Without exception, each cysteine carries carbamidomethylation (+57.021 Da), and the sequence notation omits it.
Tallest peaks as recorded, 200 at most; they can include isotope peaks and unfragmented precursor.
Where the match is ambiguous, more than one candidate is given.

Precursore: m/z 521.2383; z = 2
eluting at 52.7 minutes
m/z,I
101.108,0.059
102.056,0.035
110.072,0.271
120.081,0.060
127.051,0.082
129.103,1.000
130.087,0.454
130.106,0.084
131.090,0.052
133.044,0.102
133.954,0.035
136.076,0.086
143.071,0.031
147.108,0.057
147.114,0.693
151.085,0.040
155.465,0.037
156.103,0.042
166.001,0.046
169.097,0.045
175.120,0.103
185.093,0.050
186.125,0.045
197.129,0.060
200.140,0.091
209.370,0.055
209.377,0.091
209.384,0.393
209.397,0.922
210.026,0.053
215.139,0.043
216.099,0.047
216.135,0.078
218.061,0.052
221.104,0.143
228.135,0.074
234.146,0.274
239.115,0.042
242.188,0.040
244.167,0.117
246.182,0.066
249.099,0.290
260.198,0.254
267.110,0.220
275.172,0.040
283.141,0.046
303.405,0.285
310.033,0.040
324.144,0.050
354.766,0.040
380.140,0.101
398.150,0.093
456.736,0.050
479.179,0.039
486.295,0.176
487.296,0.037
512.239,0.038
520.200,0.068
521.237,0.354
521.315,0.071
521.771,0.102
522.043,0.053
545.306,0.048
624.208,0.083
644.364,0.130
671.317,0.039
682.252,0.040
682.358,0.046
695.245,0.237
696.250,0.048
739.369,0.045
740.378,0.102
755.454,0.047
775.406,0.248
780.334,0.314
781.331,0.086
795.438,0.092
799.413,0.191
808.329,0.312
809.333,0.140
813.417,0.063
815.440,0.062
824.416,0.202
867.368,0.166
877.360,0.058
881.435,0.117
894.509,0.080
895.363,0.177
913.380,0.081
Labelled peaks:
147.114	y1
234.146	y2
824.416	y8
881.435	y9
218.061	b2
624.208	b6
695.245	b7
808.329	b8
895.363	b9
129.103	y1-H2O
130.087	y1-NH3
216.135	y2-H2O
877.360	b9-H2O
133.044	a1
780.334	a8
867.368	a9
521.237	prec(2+)
101.108	imm(K)
130.106	y1-H2O 13C
131.090	y1-NH3 13C
696.250	b7 13C
781.331	a8 13C
809.333	b8 13C
ID: CGPASEALSK with a sodium ion in place of a proton (+21.982 Da); the site is not settled
P(correct): 90%
Also possible: none
Protein match: LD07532p (wal, Q7KLW5); Position in protein: 69-78; Taxon: Drosophila melanogaster; Observed mass: 1040.462 Da

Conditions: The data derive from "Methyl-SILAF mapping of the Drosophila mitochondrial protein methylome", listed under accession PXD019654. Organism(s): Drosophila melanogaster. Proteins were cut into peptides with trypsin. Fragmentation used: HCD.